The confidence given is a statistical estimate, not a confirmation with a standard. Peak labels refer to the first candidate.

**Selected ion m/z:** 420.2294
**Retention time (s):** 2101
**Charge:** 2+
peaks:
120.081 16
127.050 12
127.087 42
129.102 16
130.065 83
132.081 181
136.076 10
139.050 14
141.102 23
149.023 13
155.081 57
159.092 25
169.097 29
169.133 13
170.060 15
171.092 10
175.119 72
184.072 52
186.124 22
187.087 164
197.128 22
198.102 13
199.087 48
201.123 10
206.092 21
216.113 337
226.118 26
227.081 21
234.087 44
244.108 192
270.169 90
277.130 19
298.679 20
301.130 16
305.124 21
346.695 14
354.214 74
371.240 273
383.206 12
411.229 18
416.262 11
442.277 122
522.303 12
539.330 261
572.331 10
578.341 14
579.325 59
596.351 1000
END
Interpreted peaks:
y1+	175.119
y3+	371.240
y4+	442.277
y5+	539.330
y5++	270.169
y6+	596.351
y6++	298.679
b2+	244.108
b3+	301.130
y3-NH3+	354.214
y5-NH3+	522.303
y6-NH3+	579.325
y7-NH3++	383.206
a2+	216.113
precursor-H2O++	411.229
internal-GP-CO	127.087
internal-PA-CO	141.102
internal-GP	155.081
internal-PA	169.097
internal-PV-CO	169.133
internal-PV	197.128
internal-GPA	226.118
imm. W	159.092
Candidates: {"GWGPAPVR": "99%"}
Chemical formula: C39H58N12O9; Precursor error: -0.9 ppm; Explained intensity: 77%; Taxon: Homo sapiens; Observed mass: 838.444 Da

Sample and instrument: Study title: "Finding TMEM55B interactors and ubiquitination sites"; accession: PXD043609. Sample species: Homo sapiens. Sample details: strain: U2OS; material: cells; genotype: overexpression of TMEM55B-GFP; extract: GFP immunoprecipitation, gel bands. The peptides come from proteins digested with trypsin. Instrument: Orbitrap Fusion Lumos (fragmentation by HCD).